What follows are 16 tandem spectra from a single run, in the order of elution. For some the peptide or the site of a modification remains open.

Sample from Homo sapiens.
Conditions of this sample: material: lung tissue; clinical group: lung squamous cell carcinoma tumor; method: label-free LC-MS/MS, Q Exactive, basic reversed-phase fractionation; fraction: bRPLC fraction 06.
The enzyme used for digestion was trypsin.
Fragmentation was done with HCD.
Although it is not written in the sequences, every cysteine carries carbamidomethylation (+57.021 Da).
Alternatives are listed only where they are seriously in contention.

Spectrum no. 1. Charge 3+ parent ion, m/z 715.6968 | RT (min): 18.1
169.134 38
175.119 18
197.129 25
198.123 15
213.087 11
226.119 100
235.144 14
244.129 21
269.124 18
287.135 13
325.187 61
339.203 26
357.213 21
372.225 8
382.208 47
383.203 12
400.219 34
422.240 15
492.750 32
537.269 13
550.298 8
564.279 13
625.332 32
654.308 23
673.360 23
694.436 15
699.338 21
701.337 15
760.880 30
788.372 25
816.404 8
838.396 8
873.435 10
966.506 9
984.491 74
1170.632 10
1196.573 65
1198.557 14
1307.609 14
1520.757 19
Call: [+43.0058]-DKLPQPVQPDPVSHCKEK (90%)
Precursor mass error: +0.1 ppm
Taxon: Homo sapiens
Fragment assignments: [(169.134, "internal PV-CO"), (197.129, "internal PV"), (198.123, "internal PQ-CO"), (213.087, "internal PD"), (226.119, "internal PQ"), (269.124, "b2-H2O+"), (287.135, "b2+"), (325.187, "internal QPV"), (339.203, "internal LPQ"), (372.225, "a3+"), (382.208, "b3-H2O+"), (400.219, "b3+"), (422.240, "internal PQPV"), (492.750, "y8++"), (537.269, "internal PVQPD"), (550.298, "internal PQPVQ"), (564.279, "y4+"), (625.332, "b5+"), (654.308, "y11-NH3++"), (701.337, "y5+"), (760.880, "y13++"), (788.372, "y6+"), (873.435, "y15++"), (984.491, "y8+"), (1196.573, "y10+"), (1307.609, "y11-NH3+"), (1520.757, "y13+")]

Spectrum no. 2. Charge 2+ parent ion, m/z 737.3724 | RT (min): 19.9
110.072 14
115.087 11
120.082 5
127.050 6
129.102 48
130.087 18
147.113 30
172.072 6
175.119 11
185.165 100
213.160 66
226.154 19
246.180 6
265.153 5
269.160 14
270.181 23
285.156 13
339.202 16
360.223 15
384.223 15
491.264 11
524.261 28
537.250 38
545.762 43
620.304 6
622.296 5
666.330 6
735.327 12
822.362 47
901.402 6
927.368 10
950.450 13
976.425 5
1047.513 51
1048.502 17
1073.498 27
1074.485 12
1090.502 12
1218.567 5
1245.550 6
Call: [+43.0058]-VLGNPKSDEMNVK (99%)
Precursor mass error: +0.6 ppm
Taxon: Homo sapiens
Fragment assignments: [(115.087, "a1+"), (129.102, "y1-H2O+"), (130.087, "y1-NH3+"), (147.113, "y1+"), (246.180, "y2+"), (285.156, "internal LGN"), (360.223, "y3+"), (491.264, "y4+"), (524.261, "y9++"), (620.304, "y5+"), (666.330, "y12++"), (735.327, "y6+"), (822.362, "y7+"), (950.450, "y8+"), (1047.513, "y9+"), (1218.567, "y11+")]

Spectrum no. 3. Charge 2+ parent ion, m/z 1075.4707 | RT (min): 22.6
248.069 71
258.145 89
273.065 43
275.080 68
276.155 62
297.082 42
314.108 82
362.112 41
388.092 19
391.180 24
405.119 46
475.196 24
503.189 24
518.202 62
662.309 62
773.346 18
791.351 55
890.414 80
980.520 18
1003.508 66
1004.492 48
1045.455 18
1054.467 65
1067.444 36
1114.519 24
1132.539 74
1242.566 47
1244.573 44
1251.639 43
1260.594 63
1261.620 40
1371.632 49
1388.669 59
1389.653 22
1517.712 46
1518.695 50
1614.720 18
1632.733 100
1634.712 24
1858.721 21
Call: [+43.0058]-SCNLDEQQELVERDDEK (99%)
Precursor mass error: +1.8 ppm
Taxon: Homo sapiens
Fragment assignments: [(258.145, "y2-H2O+"), (273.065, "b2-H2O+"), (275.080, "internal CN"), (276.155, "y2+"), (388.092, "b3-NH3+"), (391.180, "y3+"), (405.119, "b3+"), (503.189, "internal CNLD"), (518.202, "b4+"), (662.309, "y5+"), (773.346, "y6-H2O+"), (791.351, "y6+"), (890.414, "y7+"), (1003.508, "y8+"), (1114.519, "y9-H2O+"), (1132.539, "y9+"), (1260.594, "y10+"), (1371.632, "y11-NH3+"), (1388.669, "y11+"), (1517.712, "y12+"), (1614.720, "y13-H2O+"), (1632.733, "y13+")]

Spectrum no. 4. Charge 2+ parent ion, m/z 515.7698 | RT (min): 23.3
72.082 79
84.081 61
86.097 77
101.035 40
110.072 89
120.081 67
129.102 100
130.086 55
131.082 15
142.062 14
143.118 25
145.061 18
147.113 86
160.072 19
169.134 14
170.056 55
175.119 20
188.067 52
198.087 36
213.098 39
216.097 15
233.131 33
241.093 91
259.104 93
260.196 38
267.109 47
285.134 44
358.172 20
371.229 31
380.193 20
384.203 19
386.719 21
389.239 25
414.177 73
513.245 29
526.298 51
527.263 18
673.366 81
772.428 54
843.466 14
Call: [+43.0058]-GSAVFHEIK (99%)
Precursor mass error: +0.7 ppm
Taxon: Homo sapiens
Fragment assignments: [(72.082, "immonium V"), (84.081, "immonium K-NH3"), (86.097, "immonium L/I"), (101.035, "b1+"), (110.072, "immonium H"), (120.081, "immonium F"), (129.102, "y1-H2O+"), (130.086, "y1-NH3+"), (147.113, "y1+"), (160.072, "a2+"), (170.056, "b2-H2O+"), (188.067, "b2+"), (241.093, "b3-H2O+"), (259.104, "b3+"), (260.196, "y2+"), (267.109, "internal HE"), (285.134, "internal FH"), (358.172, "b4+"), (371.229, "y3-H2O+"), (380.193, "internal HEI"), (384.203, "internal VFH"), (386.719, "y6++"), (389.239, "y3+"), (414.177, "internal FHE"), (513.245, "internal VFHE"), (526.298, "y4+"), (527.263, "internal FHEI"), (673.366, "y5+"), (772.428, "y6+"), (843.466, "y7+")]

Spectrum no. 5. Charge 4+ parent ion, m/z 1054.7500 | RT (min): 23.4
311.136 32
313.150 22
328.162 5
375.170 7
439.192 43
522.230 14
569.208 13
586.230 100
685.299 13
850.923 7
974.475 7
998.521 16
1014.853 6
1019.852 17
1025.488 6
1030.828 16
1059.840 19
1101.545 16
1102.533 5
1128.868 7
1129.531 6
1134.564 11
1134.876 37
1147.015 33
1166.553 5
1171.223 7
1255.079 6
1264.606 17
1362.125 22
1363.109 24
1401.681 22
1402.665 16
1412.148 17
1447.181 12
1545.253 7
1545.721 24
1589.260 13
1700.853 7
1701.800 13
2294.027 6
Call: QAQQMVQPQ[+0.9840]SPVAVSQSKPGCYDNGKHYQINQQWER (50%); else QAQQMVQ[+0.9840]PQSPVAVSQSKPGCYDNGKHYQINQQWER (15%); else QAQQMVQPQSPVAVSQSKPGCYDNGKHYQINQQWER selected as M+1 (5%); else QAQQMVQPQSPVAVSQ[+0.9840]SKPGCYDNGKHYQINQQWER (5%)
Fragment assignments for the leading candidate: [(311.136, "b3-NH3+"), (328.162, "b3+"), (439.192, "b4-NH3+"), (850.923, "y13++"), (1101.545, "y8+"), (1102.533, "y28+++"), (1134.876, "y29+++"), (1147.015, "y18++"), (1264.606, "y9+"), (1362.125, "y22++"), (1401.681, "y10+"), (1402.665, "y23-H2O++"), (1447.181, "y24++"), (1545.253, "y26++"), (1700.853, "y13+"), (1701.800, "y29++")]

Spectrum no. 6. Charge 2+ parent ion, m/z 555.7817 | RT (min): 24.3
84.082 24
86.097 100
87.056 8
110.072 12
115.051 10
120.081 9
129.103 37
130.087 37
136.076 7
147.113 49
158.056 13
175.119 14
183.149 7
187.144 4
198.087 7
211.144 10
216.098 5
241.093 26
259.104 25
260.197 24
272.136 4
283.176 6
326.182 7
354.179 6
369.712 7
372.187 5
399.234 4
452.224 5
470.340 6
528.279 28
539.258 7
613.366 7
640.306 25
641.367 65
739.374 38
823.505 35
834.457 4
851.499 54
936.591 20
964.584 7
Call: [+43.0058]-NTIVTSYNR (99%)
Precursor mass error: +2.1 ppm
Taxon: Homo sapiens
Fragment assignments: [(86.097, "immonium L/I"), (87.056, "immonium N"), (136.076, "immonium Y"), (158.056, "b1+"), (175.119, "y1+"), (241.093, "b2-H2O+"), (259.104, "b2+"), (272.136, "y2-NH3+"), (354.179, "b3-H2O+"), (372.187, "b3+"), (452.224, "y3+"), (539.258, "y4+"), (640.306, "y5+"), (739.374, "y6+")]

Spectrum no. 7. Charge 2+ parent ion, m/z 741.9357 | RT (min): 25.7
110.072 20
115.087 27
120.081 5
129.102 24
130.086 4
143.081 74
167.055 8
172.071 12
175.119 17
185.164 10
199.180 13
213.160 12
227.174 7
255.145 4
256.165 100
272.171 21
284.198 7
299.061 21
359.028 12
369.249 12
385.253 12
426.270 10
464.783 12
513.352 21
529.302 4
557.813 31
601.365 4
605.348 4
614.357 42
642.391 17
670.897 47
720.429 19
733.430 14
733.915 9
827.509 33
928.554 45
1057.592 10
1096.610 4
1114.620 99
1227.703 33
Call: [+43.0058]-VLLGETGKEKLPR (99%)
Precursor mass error: +0.2 ppm
Taxon: Homo sapiens
Fragment assignments: [(115.087, "a1+"), (143.081, "b1+"), (175.119, "y1+"), (199.180, "internal LL-CO"), (227.174, "internal LL"), (255.145, "y2-NH3+"), (256.165, "b2+"), (272.171, "y2+"), (284.198, "internal LLG"), (369.249, "b3+"), (385.253, "y3+"), (426.270, "b4+"), (464.783, "y8++"), (513.352, "y4+"), (529.302, "y9++"), (557.813, "y10++"), (605.348, "y11-H2O++"), (614.357, "y11++"), (642.391, "y5+"), (670.897, "y12++"), (827.509, "y7+"), (928.554, "y8+"), (1057.592, "y9+"), (1096.610, "y10-H2O+"), (1114.620, "y10+"), (1227.703, "y11+")]

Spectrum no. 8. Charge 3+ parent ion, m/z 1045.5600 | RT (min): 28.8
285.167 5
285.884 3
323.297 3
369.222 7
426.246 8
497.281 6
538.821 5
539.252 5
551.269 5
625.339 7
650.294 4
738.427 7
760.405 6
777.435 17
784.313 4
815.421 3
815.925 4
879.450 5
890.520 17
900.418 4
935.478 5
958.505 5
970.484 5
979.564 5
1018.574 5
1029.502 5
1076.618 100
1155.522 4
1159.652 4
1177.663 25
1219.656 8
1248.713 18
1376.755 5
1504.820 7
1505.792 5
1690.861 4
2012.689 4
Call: QRHELLLGAGSGPGAGQQQATPGALLQAGPPR selected as M+1 (90%)
Taxon: Homo sapiens
Fragment assignments: [(285.167, "b2+"), (369.222, "y3+"), (426.246, "y4+"), (497.281, "y5+"), (538.821, "y11++"), (539.252, "internal PGAGQQ"), (551.269, "b4+"), (625.339, "y6+"), (738.427, "y7+"), (760.405, "b6-NH3+"), (777.435, "b6+"), (815.421, "b17++"), (815.925, "b17++ isotope"), (879.450, "b18++"), (890.520, "b7+"), (970.484, "b20-NH3++"), (979.564, "y10+"), (1018.574, "b9+"), (1076.618, "y11+"), (1159.652, "y12-H2O+"), (1177.663, "y12+"), (1219.656, "b12+"), (1248.713, "y13+"), (1376.755, "y14+"), (1504.820, "y15+")]

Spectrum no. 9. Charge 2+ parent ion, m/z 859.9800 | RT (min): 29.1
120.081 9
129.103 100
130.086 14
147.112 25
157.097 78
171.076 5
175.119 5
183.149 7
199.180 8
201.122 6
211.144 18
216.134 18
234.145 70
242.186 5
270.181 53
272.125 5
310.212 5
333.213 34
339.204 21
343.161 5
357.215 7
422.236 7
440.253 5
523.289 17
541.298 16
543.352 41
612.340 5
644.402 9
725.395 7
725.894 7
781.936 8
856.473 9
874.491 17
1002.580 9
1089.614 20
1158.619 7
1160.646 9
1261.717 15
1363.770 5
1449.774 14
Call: [+43.0058]-IISTTASKTETPIVSK (99%)
Precursor mass error: -0.4 ppm
Taxon: Homo sapiens
Fragment assignments: [(129.103, "a1+"), (130.086, "y1-NH3+"), (147.112, "y1+"), (157.097, "b1+"), (183.149, "internal PI-CO"), (201.122, "internal IS"), (211.144, "internal PI"), (216.134, "y2-H2O+"), (234.145, "y2+"), (242.186, "a2+"), (270.181, "b2+"), (310.212, "internal PIV"), (333.213, "y3+"), (339.204, "b3-H2O+"), (357.215, "b3+"), (440.253, "b4-H2O+"), (541.298, "b5-H2O+"), (543.352, "y5+"), (612.340, "b6-H2O+"), (644.402, "y6+"), (725.395, "y14++"), (725.894, "y14++ isotope"), (781.936, "y15++"), (856.473, "y8-H2O+"), (874.491, "y8+"), (1002.580, "y9+"), (1089.614, "y10+"), (1158.619, "b11-H2O+"), (1160.646, "y11+"), (1261.717, "y12+"), (1449.774, "y14+")]

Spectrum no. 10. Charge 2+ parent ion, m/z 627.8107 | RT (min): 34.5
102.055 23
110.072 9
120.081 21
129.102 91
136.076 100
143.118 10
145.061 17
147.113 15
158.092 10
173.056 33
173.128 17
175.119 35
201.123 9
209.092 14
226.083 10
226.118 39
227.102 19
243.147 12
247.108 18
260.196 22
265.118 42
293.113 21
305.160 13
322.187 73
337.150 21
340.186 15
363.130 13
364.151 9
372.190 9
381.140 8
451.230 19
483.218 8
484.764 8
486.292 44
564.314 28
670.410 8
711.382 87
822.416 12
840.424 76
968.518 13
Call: [+43.0058]-ENKEFLEFR (99%)
Precursor mass error: +2.2 ppm
Taxon: Homo sapiens
Fragment assignments: [(102.055, "immonium E"), (120.081, "immonium F"), (145.061, "a1+"), (158.092, "y1-NH3+"), (173.056, "b1+"), (175.119, "y1+"), (243.147, "internal NK"), (305.160, "y2-NH3+"), (322.187, "y2+"), (337.150, "b5-H2O++"), (372.190, "internal NKE"), (451.230, "y3+"), (484.764, "y7++"), (564.314, "y4+"), (711.382, "y5+"), (822.416, "y6-H2O+"), (840.424, "y6+"), (968.518, "y7+")]

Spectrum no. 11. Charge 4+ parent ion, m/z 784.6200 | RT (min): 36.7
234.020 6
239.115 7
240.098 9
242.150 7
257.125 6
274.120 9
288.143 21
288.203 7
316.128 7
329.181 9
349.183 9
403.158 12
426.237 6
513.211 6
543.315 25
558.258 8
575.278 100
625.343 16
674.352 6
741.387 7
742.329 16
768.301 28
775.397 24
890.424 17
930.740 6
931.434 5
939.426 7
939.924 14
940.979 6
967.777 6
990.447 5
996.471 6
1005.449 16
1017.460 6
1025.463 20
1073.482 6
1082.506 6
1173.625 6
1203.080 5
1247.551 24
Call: SLQQ[+0.9840]SWELLATHENHLNQDDTVPESSR (55%); else SLQQSWELLATHEN[+0.9840]HLNQDDTVPESSR (25%); else SLQQSWELLATHENHLNQDDTVPESSR selected as M+1 (5%); else SLQ[+0.9840]QSWELLATHENHLNQDDTVPESSR (5%)
Taxon: Homo sapiens
Fragment assignments for the leading candidate: [(239.115, "internal TH"), (242.150, "internal LQ"), (274.120, "internal SW"), (288.143, "y5++"), (316.128, "internal WE"), (329.181, "b3+"), (349.183, "y3+"), (403.158, "internal Q[+0.9840]SW"), (558.258, "y5-NH3+"), (575.278, "y5+"), (674.352, "y6+"), (775.397, "y7+"), (890.424, "y8+"), (939.426, "y16++"), (939.924, "y16++ isotope"), (1005.449, "y9+"), (1025.463, "y18++"), (1073.482, "y19-NH3++"), (1203.080, "y21++"), (1247.551, "y11+")]

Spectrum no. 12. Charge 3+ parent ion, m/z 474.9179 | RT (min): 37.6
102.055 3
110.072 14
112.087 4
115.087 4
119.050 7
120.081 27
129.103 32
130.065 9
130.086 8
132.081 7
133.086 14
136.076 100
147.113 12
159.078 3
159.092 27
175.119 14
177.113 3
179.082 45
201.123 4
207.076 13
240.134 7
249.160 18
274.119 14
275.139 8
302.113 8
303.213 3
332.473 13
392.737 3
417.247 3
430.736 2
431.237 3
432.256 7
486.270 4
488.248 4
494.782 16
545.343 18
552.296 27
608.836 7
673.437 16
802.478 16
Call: [+43.0058]-YIDWEKLERK (99%)
Precursor mass error: +1.1 ppm
Taxon: Homo sapiens
Fragment assignments: [(102.055, "immonium E"), (112.087, "immonium R-NH3"), (129.103, "y1-H2O+"), (130.086, "y1-NH3+"), (136.076, "immonium Y"), (147.113, "y1+"), (159.092, "immonium W"), (179.082, "a1+"), (207.076, "b1+"), (274.119, "internal DW-CO"), (302.113, "internal DW"), (303.213, "y2+"), (392.737, "y6-H2O++"), (432.256, "y3+"), (486.270, "y7-NH3++"), (494.782, "y7++"), (545.343, "y4+"), (552.296, "y8++"), (608.836, "y9++"), (673.437, "y5+"), (802.478, "y6+")]

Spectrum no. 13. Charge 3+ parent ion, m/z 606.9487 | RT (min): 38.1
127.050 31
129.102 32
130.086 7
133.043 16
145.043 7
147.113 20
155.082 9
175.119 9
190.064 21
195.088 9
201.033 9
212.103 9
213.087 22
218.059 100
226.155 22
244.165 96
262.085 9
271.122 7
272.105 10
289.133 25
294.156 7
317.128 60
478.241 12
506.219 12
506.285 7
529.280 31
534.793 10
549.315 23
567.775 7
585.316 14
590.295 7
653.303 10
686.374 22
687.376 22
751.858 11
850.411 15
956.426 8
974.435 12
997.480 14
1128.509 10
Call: CGVPDVGHFSSFPGMPK (99%)
Precursor mass error: +0.7 ppm
Taxon: Homo sapiens
Fragment assignments: [(129.102, "y1-H2O+"), (130.086, "y1-NH3+"), (133.043, "a1+"), (147.113, "y1+"), (155.082, "internal PG"), (190.064, "a2+"), (195.088, "internal GH"), (213.087, "internal PD"), (218.059, "b2+"), (226.155, "y2-H2O+"), (244.165, "y2+"), (289.133, "a3+"), (294.156, "internal VGH"), (317.128, "b3+"), (529.280, "y5+"), (567.775, "y10++"), (653.303, "internal PDVGHF"), (751.858, "y14++"), (850.411, "y8+"), (997.480, "y9+")]

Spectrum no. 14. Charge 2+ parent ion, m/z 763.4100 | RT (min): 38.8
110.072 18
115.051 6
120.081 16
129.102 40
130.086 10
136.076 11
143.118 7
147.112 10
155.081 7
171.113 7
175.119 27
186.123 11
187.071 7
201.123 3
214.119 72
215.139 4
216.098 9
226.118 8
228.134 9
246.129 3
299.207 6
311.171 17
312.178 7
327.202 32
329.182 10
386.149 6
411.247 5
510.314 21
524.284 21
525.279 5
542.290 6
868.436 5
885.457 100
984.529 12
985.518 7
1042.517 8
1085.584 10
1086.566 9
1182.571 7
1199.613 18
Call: [+43.0058]-AVINTVPYDVVHR (99%)
Precursor mass error: +0.4 ppm
Taxon: Homo sapiens
Fragment assignments: [(110.072, "immonium H"), (115.051, "b1+"), (136.076, "immonium Y"), (175.119, "y1+"), (186.123, "a2+"), (201.123, "internal TV"), (214.119, "b2+"), (216.098, "internal NT"), (228.134, "internal IN"), (299.207, "a3+"), (311.171, "internal INT-H2O"), (312.178, "y2+"), (327.202, "b3+"), (329.182, "internal INT"), (411.247, "y3+"), (510.314, "y4+"), (524.284, "b5-H2O+"), (542.290, "b5+"), (868.436, "y7-NH3+"), (885.457, "y7+"), (984.529, "y8+"), (1085.584, "y9+"), (1199.613, "y10+")]

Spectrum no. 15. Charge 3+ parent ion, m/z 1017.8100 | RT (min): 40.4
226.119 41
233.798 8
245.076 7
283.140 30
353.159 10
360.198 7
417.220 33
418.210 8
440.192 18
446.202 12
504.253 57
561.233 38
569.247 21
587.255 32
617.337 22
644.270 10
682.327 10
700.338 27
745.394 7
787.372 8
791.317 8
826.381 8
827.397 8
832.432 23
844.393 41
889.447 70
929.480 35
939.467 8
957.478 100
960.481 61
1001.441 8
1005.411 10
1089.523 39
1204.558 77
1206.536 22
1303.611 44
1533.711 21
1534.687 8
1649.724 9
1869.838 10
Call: SGAHSFISGLPQGYDTEVDEAGSQLSGGQR selected as M+1 (90%)
Taxon: Homo sapiens
Fragment assignments: [(226.119, "internal PQ"), (245.076, "internal DE"), (283.140, "internal PQG"), (353.159, "b4+"), (360.198, "y3+"), (417.220, "y4+"), (440.192, "b5+"), (446.202, "internal PQGY"), (504.253, "y5+"), (561.233, "internal PQGYD"), (569.247, "b6-H2O+"), (587.255, "b6+"), (617.337, "y6+"), (682.327, "b7-H2O+"), (700.338, "b7+"), (745.394, "y7+"), (787.372, "b8+"), (826.381, "b9-H2O+"), (832.432, "y8+"), (844.393, "b9+"), (889.447, "y9+"), (929.480, "a10+"), (939.467, "b10-H2O+"), (957.478, "b10+"), (960.481, "y10+"), (1089.523, "y11+"), (1204.558, "y12+"), (1303.611, "y13+"), (1533.711, "y15+")]

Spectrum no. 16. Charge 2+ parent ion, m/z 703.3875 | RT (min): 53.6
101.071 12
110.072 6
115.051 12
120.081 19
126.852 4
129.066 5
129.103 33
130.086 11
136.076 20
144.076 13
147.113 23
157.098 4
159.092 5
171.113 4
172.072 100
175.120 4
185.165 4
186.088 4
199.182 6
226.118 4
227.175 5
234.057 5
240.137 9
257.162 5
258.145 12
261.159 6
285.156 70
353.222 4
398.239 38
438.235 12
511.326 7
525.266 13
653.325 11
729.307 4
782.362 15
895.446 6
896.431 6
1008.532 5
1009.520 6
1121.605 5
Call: [+43.0058]-QIILLEQSYQK (99%)
Precursor mass error: -0.6 ppm
Taxon: Homo sapiens
Fragment assignments: [(101.071, "immonium Q"), (129.103, "y1-H2O+"), (130.086, "y1-NH3+"), (136.076, "immonium Y"), (144.076, "a1+"), (147.113, "y1+"), (172.072, "b1+"), (199.182, "internal II-CO"), (227.175, "internal II"), (257.162, "a2+"), (258.145, "y2-NH3+"), (285.156, "b2+"), (398.239, "b3+"), (438.235, "y3+"), (511.326, "b4+"), (525.266, "y4+"), (653.325, "y5+"), (782.362, "y6+"), (895.446, "y7+"), (1008.532, "y8+")]